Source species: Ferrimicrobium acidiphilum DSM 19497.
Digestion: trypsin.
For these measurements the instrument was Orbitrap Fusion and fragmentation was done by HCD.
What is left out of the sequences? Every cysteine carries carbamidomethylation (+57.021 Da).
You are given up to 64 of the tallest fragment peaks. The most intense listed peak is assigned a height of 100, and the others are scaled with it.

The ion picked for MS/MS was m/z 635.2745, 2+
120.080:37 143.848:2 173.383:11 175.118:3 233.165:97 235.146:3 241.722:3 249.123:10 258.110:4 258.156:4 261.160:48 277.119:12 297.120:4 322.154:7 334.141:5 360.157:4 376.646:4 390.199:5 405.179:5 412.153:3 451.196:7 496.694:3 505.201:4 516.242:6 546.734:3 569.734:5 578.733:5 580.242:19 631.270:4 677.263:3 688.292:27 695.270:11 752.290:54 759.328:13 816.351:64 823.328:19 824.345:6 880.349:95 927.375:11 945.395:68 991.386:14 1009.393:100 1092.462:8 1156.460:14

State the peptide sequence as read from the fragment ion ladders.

The precursor ion at m/z 635.2745 carries charge 2+, so its neutral mass is 1268.534 Da.

y series (read from the C-terminus; start 19.018, water plus a proton):
y1 175.118: +156.100 = R
y2 322.154: +147.036 = M(+15.99)
y3 451.196: +129.042 = E
y4 580.242: +129.046 = E
y5 695.270: +115.028 = D
y6 752.290: +57.020 = G
y7 823.328: +71.038 = A
y8 880.349: +57.021 = G
y9 1009.393: +129.044 = E
y10 1156.460: +147.067 = F
The gap from the last y ion to the whole peptide (MH+) is 113.08, which corresponds to L/I

Series: b; read from: N-terminus; start: a proton (1.007):
b2 261.160: +260.153 = maybe F + L/I; order not shown
b3 390.199: +129.039 = E

This spectrum was matched to LFEGAGDEEM[Oxidation]R, which has a computed mass of 1268.534 Da. The masses do not tell L from I, so that choice is not read from the ladders.

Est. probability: 0.99
Ions assigned: 1009.39 (y9), 233.17 (a2), 880.35 (y8), 945.40 (y9-CH4SO), 816.35 (y8-CH4SO), 752.29 (y6), 261.16 (b2), 120.08 (imm F), 688.29 (y6-CH4SO), 580.24 (y4), 823.33 (y7), 991.39 (y9-H2O), 1156.46 (y10), 759.33 (y7-CH4SO), 277.12 (internal FE), 695.27 (y5), 249.12 (internal FE-CO), 1092.46 (y10-CH4SO), 451.20 (y3), 322.15 (y2), 516.24 (y4-CH4SO), 578.73 (y10++), 334.14 (internal FEG), 390.20 (b3), 569.73 (y10-H2O++), 405.18 (internal FEGA), 376.65 (y6++), 505.20 (y9++), 258.16 (y2-CH4SO), 631.27 (y5-CH4SO), 258.11 (internal EGA), 677.26 (y5-H2O), 546.73 (y10-CH4SO++), 175.12 (y1)